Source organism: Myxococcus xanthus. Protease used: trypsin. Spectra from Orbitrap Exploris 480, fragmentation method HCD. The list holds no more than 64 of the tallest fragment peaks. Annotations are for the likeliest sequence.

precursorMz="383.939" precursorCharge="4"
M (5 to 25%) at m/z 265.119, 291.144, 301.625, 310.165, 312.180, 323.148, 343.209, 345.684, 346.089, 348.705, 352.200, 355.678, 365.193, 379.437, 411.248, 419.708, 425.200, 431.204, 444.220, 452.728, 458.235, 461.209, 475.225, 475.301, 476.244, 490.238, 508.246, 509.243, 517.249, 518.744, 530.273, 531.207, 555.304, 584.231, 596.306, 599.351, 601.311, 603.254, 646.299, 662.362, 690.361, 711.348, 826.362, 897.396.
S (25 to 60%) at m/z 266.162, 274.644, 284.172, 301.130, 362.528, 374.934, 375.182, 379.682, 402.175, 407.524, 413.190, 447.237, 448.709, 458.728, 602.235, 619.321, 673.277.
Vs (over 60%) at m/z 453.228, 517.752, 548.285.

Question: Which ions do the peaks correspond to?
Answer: y2 +HK 284.172; y3 +Y 447.237; y4 +T 548.285; y4++ 274.644; y5 +A 619.321; y5++ 310.165; y6 +A 690.361; y6++ 345.684; y11+++ 407.524; y12++ +A 646.299; y12+++ 431.204; y2-H2O 266.162; y4-H2O 530.273; y5-H2O 601.311; b4-H2O 352.200; b6-NH3 596.306; b7-H2O++ 355.678; b8-NH3 826.362; b8-H2O++ 413.190; b9-NH3 897.396; b9-H2O++ 448.709; precursor-H2O++++ 379.437; precursor-NH3++++ 379.682; internal DDD 346.089

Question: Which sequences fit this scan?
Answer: QLAGKDDDAATYHK, probability 99%

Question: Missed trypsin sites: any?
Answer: The enzyme failed to cut after K5, giving a count of 1.

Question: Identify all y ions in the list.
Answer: y2, y3, y4, y5, y6, y11 and y12.

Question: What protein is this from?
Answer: Acyl-CoA dehydrogenase (BHS09_23075, A0AAE6G273), residues 383 to 396; the same sequence is also encoded elsewhere (other genes: 1).